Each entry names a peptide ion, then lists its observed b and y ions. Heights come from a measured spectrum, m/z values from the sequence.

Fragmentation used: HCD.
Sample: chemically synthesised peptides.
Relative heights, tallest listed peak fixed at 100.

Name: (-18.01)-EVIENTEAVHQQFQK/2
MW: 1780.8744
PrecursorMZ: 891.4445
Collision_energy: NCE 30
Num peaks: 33
147.113 25 y1
211.108 2 b2
275.171 21 y2
324.192 52 b3
422.240 31 y3
453.234 19 b4
493.264 5 y8^2
550.298 27 y4
557.786 4 y9^2
567.277 12 b5
608.309 17 y10^2
665.331 31 y11^2
668.325 39 b6
678.357 39 y5
680.828 1 b12^2
729.852 35 y12^2
754.362 2 b13^2
786.394 21 y13^2
797.368 11 b7
815.416 100 y6
868.405 14 b8
914.484 38 y7
967.473 4 b9
985.521 50 y8
1104.532 13 b10
1114.564 36 y9
1215.612 31 y10
1232.591 12 b11
1329.655 23 y11
1360.649 14 b12
1458.697 10 y12
1507.718 9 b13
1635.776 6 b14

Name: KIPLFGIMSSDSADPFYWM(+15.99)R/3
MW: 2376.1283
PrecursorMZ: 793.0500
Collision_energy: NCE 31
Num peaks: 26
175.119 8 y1
242.186 17 b2
322.154 8 y2
409.686 1 y5^2
452.323 6 b4
458.213 78 y6^2
508.234 31 y3
515.726 8 y7^2
599.392 7 b5
638.834 2 b12^2
656.413 8 b6
671.297 43 y4
769.497 20 b7
818.365 24 y5
900.538 11 b8
915.418 100 y6
987.570 5 b9
1030.445 23 y7
1074.602 4 b10
1101.482 7 y8
1188.514 4 y9
1189.629 7 b11
1276.661 2 b12
1303.541 2 y10
1347.698 3 b13
1462.725 11 b14

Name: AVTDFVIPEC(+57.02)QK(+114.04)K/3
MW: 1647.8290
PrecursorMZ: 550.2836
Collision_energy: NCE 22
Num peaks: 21
147.113 12 y1
171.113 33 b2
272.160 5 b3
339.174 2 y4^2
387.187 3 b4
389.251 2 y2
452.221 100 y6^2
508.763 23 y7^2
534.256 10 b5
558.298 7 y8^2
631.832 15 y9^2
633.324 21 b6
677.340 11 y4
689.345 8 y10^2
739.869 74 y11^2
746.408 7 b7
751.869 3 b12^2
789.403 3 y12^2
806.383 5 y5
903.435 95 y6
1016.519 9 y7

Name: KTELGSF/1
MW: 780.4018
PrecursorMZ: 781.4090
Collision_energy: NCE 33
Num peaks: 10
166.086 25 y1
230.150 37 b2
253.118 45 y2
310.140 20 y3
359.193 75 b3
423.224 24 y4
472.277 100 b4
529.298 53 b5
552.266 16 y5
616.330 66 b6